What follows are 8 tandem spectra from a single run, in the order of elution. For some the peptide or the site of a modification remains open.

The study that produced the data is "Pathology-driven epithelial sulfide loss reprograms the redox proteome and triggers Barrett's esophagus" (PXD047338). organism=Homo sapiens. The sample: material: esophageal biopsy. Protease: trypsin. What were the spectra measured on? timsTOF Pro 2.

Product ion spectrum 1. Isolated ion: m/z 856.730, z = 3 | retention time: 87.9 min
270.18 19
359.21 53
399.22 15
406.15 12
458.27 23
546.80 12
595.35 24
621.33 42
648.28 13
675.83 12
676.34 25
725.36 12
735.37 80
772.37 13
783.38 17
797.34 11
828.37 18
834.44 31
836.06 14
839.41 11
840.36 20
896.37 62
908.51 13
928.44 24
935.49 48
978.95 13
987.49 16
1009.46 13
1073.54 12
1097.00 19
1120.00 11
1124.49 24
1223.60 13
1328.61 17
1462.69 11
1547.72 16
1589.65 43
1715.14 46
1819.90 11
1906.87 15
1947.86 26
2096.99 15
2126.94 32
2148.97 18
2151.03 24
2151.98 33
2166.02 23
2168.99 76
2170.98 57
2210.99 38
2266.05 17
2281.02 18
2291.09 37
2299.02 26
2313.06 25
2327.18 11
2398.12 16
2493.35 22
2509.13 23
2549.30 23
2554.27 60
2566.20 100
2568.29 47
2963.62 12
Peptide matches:
1. GLVEPVDVVDNADGTQTVNYVPSR plus an aluminium ion in place of three protons (+23.958 Da), site not determined | 0.40
Peak identities:
270.18 19 b3
359.21 53 y3
399.22 15 b4
406.15 12 ?
458.27 23 y4
546.80 12 ?
595.35 24 b6
621.33 42 y5
648.28 13 ?
675.83 12 ?
676.34 25 ?
725.36 12 ?
735.37 80 y6
772.37 13 ?
783.38 17 ?
797.34 11 ?
828.37 18 ?
834.44 31 y7
836.06 14 ?
839.41 11 ?
840.36 20 ?
896.37 62 ?
908.51 13 b9
928.44 24 ?
935.49 48 y8
978.95 13 y18-NH3++
987.49 16 ?
1009.46 13 ?
1073.54 12 ?
1097.00 19 ?
1120.00 11 ?
1124.49 24 ?
1223.60 13 ?
1328.61 17 ?
1462.69 11 ?
1547.72 16 ?
1589.65 43 ?
1715.14 46 ?
1819.90 11 ?
1906.87 15 ?
1947.86 26 b19
2096.99 15 ?
2126.94 32 ?
2148.97 18 ?
2151.03 24 ?
2151.98 33 y20-H2O
2166.02 23 ?
2168.99 76 ?
2170.98 57 ?
2210.99 38 ?
2266.05 17 ?
2281.02 18 y21-H2O
2291.09 37 ?
2299.02 26 y21
2313.06 25 ?
2327.18 11 ?
2398.12 16 y22
2493.35 22 ?
2509.13 23 ?
2549.30 23 ?
2554.27 60 ?
2566.20 100 ?
2568.29 47 ?
2963.62 12 ?

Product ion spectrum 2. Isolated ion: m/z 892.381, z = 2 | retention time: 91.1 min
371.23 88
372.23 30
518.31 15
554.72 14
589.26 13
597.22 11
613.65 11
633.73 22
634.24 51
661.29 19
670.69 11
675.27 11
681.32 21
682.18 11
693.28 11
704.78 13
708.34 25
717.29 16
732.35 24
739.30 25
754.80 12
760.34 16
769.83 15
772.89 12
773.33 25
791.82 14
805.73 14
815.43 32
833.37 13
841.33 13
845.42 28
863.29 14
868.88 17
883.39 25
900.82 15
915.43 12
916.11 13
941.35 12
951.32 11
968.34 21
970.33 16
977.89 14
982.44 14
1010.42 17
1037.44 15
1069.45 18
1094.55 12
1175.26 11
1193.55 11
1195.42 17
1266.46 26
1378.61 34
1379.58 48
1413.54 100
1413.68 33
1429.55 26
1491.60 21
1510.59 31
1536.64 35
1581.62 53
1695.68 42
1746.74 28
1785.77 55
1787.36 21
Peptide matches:
1. SSASAPDVDDPEAFPALA with an aluminium ion in place of three protons (+23.958 Da) (unlocalised) | 0.40
Peak identities:
371.23 88 y4
372.23 30 ?
518.31 15 ?
554.72 14 ?
589.26 13 ?
597.22 11 ?
613.65 11 ?
633.73 22 ?
634.24 51 ?
661.29 19 ?
670.69 11 ?
675.27 11 ?
681.32 21 ?
682.18 11 ?
693.28 11 ?
704.78 13 ?
708.34 25 ?
717.29 16 ?
732.35 24 ?
739.30 25 ?
754.80 12 ?
760.34 16 ?
769.83 15 ?
772.89 12 ?
773.33 25 ?
791.82 14 ?
805.73 14 ?
815.43 32 y8
833.37 13 ?
841.33 13 ?
845.42 28 ?
863.29 14 ?
868.88 17 ?
883.39 25 ?
900.82 15 ?
915.43 12 ?
916.11 13 ?
941.35 12 ?
951.32 11 b10-H2O
968.34 21 ?
970.33 16 ?
977.89 14 ?
982.44 14 ?
1010.42 17 ?
1037.44 15 ?
1069.45 18 y10
1094.55 12 ?
1175.26 11 ?
1193.55 11 ?
1195.42 17 b12
1266.46 26 b13
1378.61 34 ?
1379.58 48 ?
1413.54 100 b14
1413.68 33 ?
1429.55 26 ?
1491.60 21 ?
1510.59 31 b15
1536.64 35 ?
1581.62 53 b16
1695.68 42 ?
1746.74 28 ?
1785.77 55 ?
1787.36 21 ?

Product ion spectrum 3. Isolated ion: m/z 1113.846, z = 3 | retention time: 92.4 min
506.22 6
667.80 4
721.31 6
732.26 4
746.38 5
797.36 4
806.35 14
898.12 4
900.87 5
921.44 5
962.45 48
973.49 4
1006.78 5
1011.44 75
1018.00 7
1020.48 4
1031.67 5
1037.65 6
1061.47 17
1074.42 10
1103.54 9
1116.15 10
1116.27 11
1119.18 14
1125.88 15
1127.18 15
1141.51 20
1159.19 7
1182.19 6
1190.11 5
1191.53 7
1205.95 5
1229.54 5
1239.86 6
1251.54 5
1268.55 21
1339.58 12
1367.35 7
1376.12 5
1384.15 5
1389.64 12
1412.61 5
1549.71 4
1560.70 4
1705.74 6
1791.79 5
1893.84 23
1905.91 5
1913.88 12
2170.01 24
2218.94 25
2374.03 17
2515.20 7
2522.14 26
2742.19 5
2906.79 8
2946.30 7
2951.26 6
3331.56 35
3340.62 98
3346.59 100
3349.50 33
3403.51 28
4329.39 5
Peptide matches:
1. RVEVSEDFGVGQEITSYTAQEPDTFM[Oxidation]EQK with an M+3 precursor | 0.50
2. RVEVSEDFGVGQEITSYTAQEP[Oxidation]DTFMEQK with an M+3 precursor | 0.10
Positional isomers that this scan does not fully resolve.
Peak identities (top candidate):
506.22 6 y8++
667.80 4 ?
721.31 6 ?
732.26 4 ?
746.38 5 ?
797.36 4 ?
806.35 14 ?
898.12 4 ?
900.87 5 ?
921.44 5 ?
962.45 48 b8
973.49 4 ?
1006.78 5 ?
1011.44 75 y8
1018.00 7 ?
1020.48 4 ?
1031.67 5 ?
1037.65 6 ?
1061.47 17 ?
1074.42 10 ?
1103.54 9 ?
1116.15 10 ?
1116.27 11 ?
1119.18 14 ?
1125.88 15 ?
1127.18 15 ?
1141.51 20 ?
1159.19 7 ?
1182.19 6 ?
1190.11 5 ?
1191.53 7 ?
1205.95 5 ?
1229.54 5 ?
1239.86 6 ?
1251.54 5 y10-NH3
1268.55 21 y10
1339.58 12 y11
1367.35 7 ?
1376.12 5 ?
1384.15 5 ?
1389.64 12 ?
1412.61 5 ?
1549.71 4 ?
1560.70 4 ?
1705.74 6 ?
1791.79 5 y15
1893.84 23 ?
1905.91 5 ?
1913.88 12 ?
2170.01 24 ?
2218.94 25 ?
2374.03 17 ?
2515.20 7 ?
2522.14 26 y22
2742.19 5 ?
2906.79 8 ?
2946.30 7 ?
2951.26 6 ?
3331.56 35 ?
3340.62 98 ?
3346.59 100 ?
3349.50 33 ?
3403.51 28 ?
4329.39 5 ?

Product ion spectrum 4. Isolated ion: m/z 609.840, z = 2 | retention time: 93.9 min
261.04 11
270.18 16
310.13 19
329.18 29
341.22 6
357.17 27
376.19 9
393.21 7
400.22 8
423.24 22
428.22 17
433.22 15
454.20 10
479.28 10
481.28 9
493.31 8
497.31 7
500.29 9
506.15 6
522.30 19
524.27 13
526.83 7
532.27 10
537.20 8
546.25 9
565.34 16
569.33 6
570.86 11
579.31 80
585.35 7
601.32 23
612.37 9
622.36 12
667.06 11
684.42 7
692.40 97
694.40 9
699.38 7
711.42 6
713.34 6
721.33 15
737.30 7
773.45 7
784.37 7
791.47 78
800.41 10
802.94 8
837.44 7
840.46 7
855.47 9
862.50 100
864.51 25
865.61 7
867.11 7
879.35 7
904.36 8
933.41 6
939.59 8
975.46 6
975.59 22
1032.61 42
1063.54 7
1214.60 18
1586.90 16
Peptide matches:
1. ADGLAVIGVLM[Dioxidation]K | 0.85
Explained intensity: 57%
Backbone bonds with an ion: 7 of 11
Peak identities:
261.04 11 ?
270.18 16 int(VIG)
310.13 19 ?
329.18 29 a4
341.22 6 int(GLAV)
357.17 27 b4
376.19 9 ?
393.21 7 ?
400.22 8 a5
423.24 22 y8-NH3++
428.22 17 b5
433.22 15 ?
454.20 10 ?
479.28 10 ?
481.28 9 ?
493.31 8 ?
497.31 7 ?
500.29 9 ?
506.15 6 ?
522.30 19 y4
524.27 13 ?
526.83 7 ?
532.27 10 ?
537.20 8 ?
546.25 9 ?
565.34 16 ?
569.33 6 ?
570.86 11 ?
579.31 80 y5
585.35 7 ?
601.32 23 precursor-NH3++
612.37 9 ?
622.36 12 b7-H2O
667.06 11 ?
684.42 7 ?
692.40 97 y6
694.40 9 ?
699.38 7 ?
711.42 6 ?
713.34 6 ?
721.33 15 ?
737.30 7 ?
773.45 7 ?
784.37 7 ?
791.47 78 y7
800.41 10 ?
802.94 8 ?
837.44 7 ?
840.46 7 ?
855.47 9 ?
862.50 100 y8
864.51 25 ?
865.61 7 ?
867.11 7 ?
879.35 7 ?
904.36 8 ?
933.41 6 ?
939.59 8 ?
975.46 6 ?
975.59 22 y9
1032.61 42 y10
1063.54 7 ?
1214.60 18 ?
1586.90 16 ?

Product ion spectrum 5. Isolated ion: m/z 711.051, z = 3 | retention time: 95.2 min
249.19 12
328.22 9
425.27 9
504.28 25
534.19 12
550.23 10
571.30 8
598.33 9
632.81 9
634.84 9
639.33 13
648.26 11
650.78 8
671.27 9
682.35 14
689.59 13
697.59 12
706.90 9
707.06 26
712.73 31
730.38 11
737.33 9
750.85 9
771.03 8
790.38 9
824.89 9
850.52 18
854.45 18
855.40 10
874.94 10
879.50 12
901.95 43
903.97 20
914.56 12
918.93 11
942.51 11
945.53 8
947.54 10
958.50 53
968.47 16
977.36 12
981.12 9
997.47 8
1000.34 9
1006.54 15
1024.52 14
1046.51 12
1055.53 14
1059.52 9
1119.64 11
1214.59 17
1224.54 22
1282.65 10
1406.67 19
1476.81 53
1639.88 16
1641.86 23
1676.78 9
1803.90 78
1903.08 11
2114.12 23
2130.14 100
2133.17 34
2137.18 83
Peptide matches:
1. TLIYYLDEIPPKFSM[Oxidation]KR with an M+1 precursor | 0.55
2. TLIYYLDEIP[Oxidation]PKFSMKR with an M+1 precursor | 0.10
3. TLIYYLDEIPP[Oxidation]KFSMKR with an M+1 precursor | 0.10
Positional isomers that this scan does not fully resolve.
Peak identities (top candidate):
249.19 12 ?
328.22 9 b3
425.27 9 ?
504.28 25 ?
534.19 12 ?
550.23 10 ?
571.30 8 ?
598.33 9 ?
632.81 9 ?
634.84 9 ?
639.33 13 ?
648.26 11 ?
650.78 8 ?
671.27 9 ?
682.35 14 y11++
689.59 13 ?
697.59 12 ?
706.90 9 ?
707.06 26 ?
712.73 31 ?
730.38 11 y12-NH3++
737.33 9 ?
750.85 9 ?
771.03 8 ?
790.38 9 ?
824.89 9 ?
850.52 18 ?
854.45 18 ?
855.40 10 ?
874.94 10 ?
879.50 12 ?
901.95 43 y14++
903.97 20 ?
914.56 12 ?
918.93 11 ?
942.51 11 ?
945.53 8 ?
947.54 10 ?
958.50 53 y15++
968.47 16 ?
977.36 12 ?
981.12 9 ?
997.47 8 ?
1000.34 9 ?
1006.54 15 y8
1024.52 14 ?
1046.51 12 ?
1055.53 14 ?
1059.52 9 ?
1119.64 11 y9
1214.59 17 ?
1224.54 22 ?
1282.65 10 ?
1406.67 19 ?
1476.81 53 y12
1639.88 16 y13
1641.86 23 ?
1676.78 9 ?
1803.90 78 ?
1903.08 11 ?
2114.12 23 ?
2130.14 100 ?
2133.17 34 ?
2137.18 83 ?

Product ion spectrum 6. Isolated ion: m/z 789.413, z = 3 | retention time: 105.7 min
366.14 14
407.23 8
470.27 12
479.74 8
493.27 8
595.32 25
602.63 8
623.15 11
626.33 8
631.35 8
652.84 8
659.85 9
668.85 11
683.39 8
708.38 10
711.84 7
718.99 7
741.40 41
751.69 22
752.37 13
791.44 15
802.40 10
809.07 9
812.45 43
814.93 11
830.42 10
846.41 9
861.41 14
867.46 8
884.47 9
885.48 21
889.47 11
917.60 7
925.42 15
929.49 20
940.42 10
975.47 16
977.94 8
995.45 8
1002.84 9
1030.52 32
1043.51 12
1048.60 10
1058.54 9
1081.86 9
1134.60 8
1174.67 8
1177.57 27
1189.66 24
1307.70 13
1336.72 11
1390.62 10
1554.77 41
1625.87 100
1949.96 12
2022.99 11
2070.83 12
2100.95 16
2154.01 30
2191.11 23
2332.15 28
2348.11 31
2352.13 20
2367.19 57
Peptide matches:
1. ESKKEDLVFIFW[Dioxidation]APESAPLK | 0.40
Peak identities:
366.14 14 ?
407.23 8 ?
470.27 12 ?
479.74 8 ?
493.27 8 ?
595.32 25 b10++
602.63 8 ?
623.15 11 ?
626.33 8 ?
631.35 8 ?
652.84 8 ?
659.85 9 b11-H2O++
668.85 11 b11++
683.39 8 ?
708.38 10 ?
711.84 7 ?
718.99 7 ?
741.40 41 y7
751.69 22 ?
752.37 13 ?
791.44 15 ?
802.40 10 ?
809.07 9 ?
812.45 43 y8
814.93 11 ?
830.42 10 b7
846.41 9 ?
861.41 14 ?
867.46 8 ?
884.47 9 ?
885.48 21 ?
889.47 11 ?
917.60 7 ?
925.42 15 ?
929.49 20 b8
940.42 10 ?
975.47 16 ?
977.94 8 ?
995.45 8 ?
1002.84 9 ?
1030.52 32 y9
1043.51 12 ?
1048.60 10 ?
1058.54 9 b9-H2O
1081.86 9 ?
1134.60 8 ?
1174.67 8 ?
1177.57 27 y10
1189.66 24 b10
1307.70 13 ?
1336.72 11 b11
1390.62 10 ?
1554.77 41 b12
1625.87 100 ?
1949.96 12 ?
2022.99 11 ?
2070.83 12 ?
2100.95 16 ?
2154.01 30 ?
2191.11 23 ?
2332.15 28 ?
2348.11 31 ?
2352.13 20 ?
2367.19 57 ?

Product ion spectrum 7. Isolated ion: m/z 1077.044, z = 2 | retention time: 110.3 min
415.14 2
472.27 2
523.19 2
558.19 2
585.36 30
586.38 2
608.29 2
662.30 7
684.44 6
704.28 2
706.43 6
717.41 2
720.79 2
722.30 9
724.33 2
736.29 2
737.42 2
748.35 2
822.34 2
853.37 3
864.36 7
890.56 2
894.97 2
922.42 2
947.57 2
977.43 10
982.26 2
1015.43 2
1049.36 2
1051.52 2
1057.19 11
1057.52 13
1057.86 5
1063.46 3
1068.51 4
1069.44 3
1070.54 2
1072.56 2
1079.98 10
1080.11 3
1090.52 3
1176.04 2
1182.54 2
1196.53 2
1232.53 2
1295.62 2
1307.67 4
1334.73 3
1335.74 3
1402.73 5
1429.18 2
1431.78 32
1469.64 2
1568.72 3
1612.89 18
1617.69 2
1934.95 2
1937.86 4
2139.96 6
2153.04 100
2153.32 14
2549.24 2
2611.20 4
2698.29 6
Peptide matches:
1. LSYQN[Deamidated]DPPFGSYVVPITVR | 0.60
2. LSYQ[Deamidated]NDPPFGSYVVPITVR | 0.25
Positional isomers that this scan does not fully resolve.
Peak identities (top candidate):
415.14 2 ?
472.27 2 ?
523.19 2 ?
558.19 2 ?
585.36 30 y5
586.38 2 ?
608.29 2 ?
662.30 7 ?
684.44 6 ?
704.28 2 b6-H2O
706.43 6 ?
717.41 2 ?
720.79 2 ?
722.30 9 ?
724.33 2 ?
736.29 2 ?
737.42 2 ?
748.35 2 ?
822.34 2 ?
853.37 3 ?
864.36 7 ?
890.56 2 ?
894.97 2 ?
922.42 2 ?
947.57 2 ?
977.43 10 ?
982.26 2 ?
1015.43 2 ?
1049.36 2 ?
1051.52 2 ?
1057.19 11 ?
1057.52 13 ?
1057.86 5 ?
1063.46 3 b9
1068.51 4 ?
1069.44 3 ?
1070.54 2 ?
1072.56 2 ?
1079.98 10 ?
1080.11 3 ?
1090.52 3 ?
1176.04 2 ?
1182.54 2 ?
1196.53 2 ?
1232.53 2 ?
1295.62 2 ?
1307.67 4 ?
1334.73 3 y12
1335.74 3 y12 M+1
1402.73 5 ?
1429.18 2 ?
1431.78 32 y13
1469.64 2 b13
1568.72 3 b14
1612.89 18 ?
1617.69 2 ?
1934.95 2 y17-H2O
1937.86 4 ?
2139.96 6 ?
2153.04 100 ?
2153.32 14 ?
2549.24 2 ?
2611.20 4 ?
2698.29 6 ?

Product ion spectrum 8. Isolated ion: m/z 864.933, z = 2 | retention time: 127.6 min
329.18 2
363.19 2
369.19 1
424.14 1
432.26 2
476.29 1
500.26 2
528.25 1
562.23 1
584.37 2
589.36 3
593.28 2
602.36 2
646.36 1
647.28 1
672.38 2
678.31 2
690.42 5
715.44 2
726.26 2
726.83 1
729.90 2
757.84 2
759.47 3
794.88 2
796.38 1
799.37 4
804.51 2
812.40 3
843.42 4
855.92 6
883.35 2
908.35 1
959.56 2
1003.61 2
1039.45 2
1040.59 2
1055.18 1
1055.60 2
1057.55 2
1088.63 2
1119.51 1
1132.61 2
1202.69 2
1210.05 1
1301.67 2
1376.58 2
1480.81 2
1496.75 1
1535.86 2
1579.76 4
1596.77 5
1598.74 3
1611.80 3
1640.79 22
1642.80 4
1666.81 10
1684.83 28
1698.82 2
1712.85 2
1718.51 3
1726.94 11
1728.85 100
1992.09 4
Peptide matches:
1. GLGTDEESILTLLTSR and an aluminium ion in place of three protons (+23.958 Da), position not fixed by the fragments | 0.40
Peak identities:
329.18 2 b4
363.19 2 y3
369.19 1 ?
424.14 1 ?
432.26 2 ?
476.29 1 ?
500.26 2 ?
528.25 1 ?
562.23 1 ?
584.37 2 ?
589.36 3 y5
593.28 2 ?
602.36 2 ?
646.36 1 ?
647.28 1 ?
672.38 2 ?
678.31 2 ?
690.42 5 y6
715.44 2 ?
726.26 2 b7
726.83 1 ?
729.90 2 ?
757.84 2 ?
759.47 3 ?
794.88 2 ?
796.38 1 ?
799.37 4 ?
804.51 2 ?
812.40 3 ?
843.42 4 ?
855.92 6 precursor-H2O++
883.35 2 ?
908.35 1 b9-H2O
959.56 2 ?
1003.61 2 y9
1039.45 2 b10
1040.59 2 ?
1055.18 1 ?
1055.60 2 ?
1057.55 2 ?
1088.63 2 ?
1119.51 1 ?
1132.61 2 ?
1202.69 2 ?
1210.05 1 ?
1301.67 2 ?
1376.58 2 ?
1480.81 2 ?
1496.75 1 ?
1535.86 2 ?
1579.76 4 ?
1596.77 5 ?
1598.74 3 ?
1611.80 3 ?
1640.79 22 ?
1642.80 4 ?
1666.81 10 ?
1684.83 28 ?
1698.82 2 ?
1712.85 2 ?
1718.51 3 ?
1726.94 11 ?
1728.85 100 precursor
1992.09 4 ?